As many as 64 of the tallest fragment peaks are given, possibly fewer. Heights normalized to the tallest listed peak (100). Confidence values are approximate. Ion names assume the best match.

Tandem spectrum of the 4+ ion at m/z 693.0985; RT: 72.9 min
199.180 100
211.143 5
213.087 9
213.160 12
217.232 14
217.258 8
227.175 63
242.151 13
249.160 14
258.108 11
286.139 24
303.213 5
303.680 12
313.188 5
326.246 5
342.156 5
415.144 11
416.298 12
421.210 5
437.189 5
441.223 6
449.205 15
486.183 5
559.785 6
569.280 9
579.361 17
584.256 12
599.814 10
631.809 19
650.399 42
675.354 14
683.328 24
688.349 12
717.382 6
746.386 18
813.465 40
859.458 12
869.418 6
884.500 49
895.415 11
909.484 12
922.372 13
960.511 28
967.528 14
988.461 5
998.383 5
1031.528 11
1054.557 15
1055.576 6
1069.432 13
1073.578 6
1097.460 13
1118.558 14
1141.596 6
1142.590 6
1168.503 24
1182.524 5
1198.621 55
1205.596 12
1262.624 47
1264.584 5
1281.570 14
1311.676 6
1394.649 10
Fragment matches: {"303.213": "y2 +KR", "416.298": "y3 +L", "579.361": "y4 +Y", "650.399": "y5 +A", "813.465": "y6 +Y", "884.500": "y7 +A", "1031.528": "y8 +M(ox)", "1118.558": "y9 +S", "559.785": "y9^2", "1205.596": "y10 +S", "1262.624": "y11 +G", "631.809": "y11^2", "688.349": "y12^2 +I", "227.175": "b2 +IL", "326.246": "b3 +V", "909.484": "b8", "1394.649": "b13", "967.528": "y8-CH4SO", "1141.596": "y10-CH4SO", "1198.621": "y11-CH4SO", "599.814": "y11-CH4SO^2", "199.180": "a2", "213.087": "internal-PD", "213.160": "internal-LV", "242.151": "internal-AIG", "342.156": "internal-FGH", "415.144": "internal-PDSD", "437.189": "internal-GHQN", "441.223": "internal-VFGH", "486.183": "internal-PDSDA", "1142.590": "y10-CH4SO+i"}
Likeliest peptide: ILVFGHQNPDSDAIGSSM(ox)AYAYLKR
Match confidence: 99%
Modifications: oxidation on M18
Calculated monoisotopic mass: 2768.3592 Da
Mass error: +2.1 ppm
Share of listed intensity explained: 62%
Backbone bonds with an ion: 14 of 24
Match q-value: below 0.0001
Source protein: Probable manganese-dependent inorganic pyrophosphatase (ppaC, O68579)
Organism: Streptococcus mutans
Order not shown by the fragments: F4-N8, P9-A13, K24-R25

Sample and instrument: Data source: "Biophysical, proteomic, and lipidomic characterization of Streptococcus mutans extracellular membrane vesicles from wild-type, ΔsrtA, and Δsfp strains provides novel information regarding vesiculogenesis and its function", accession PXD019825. Origin (species): Streptococcus mutans serotype C. The protease used was trypsin. Data acquired on Q Exactive HF.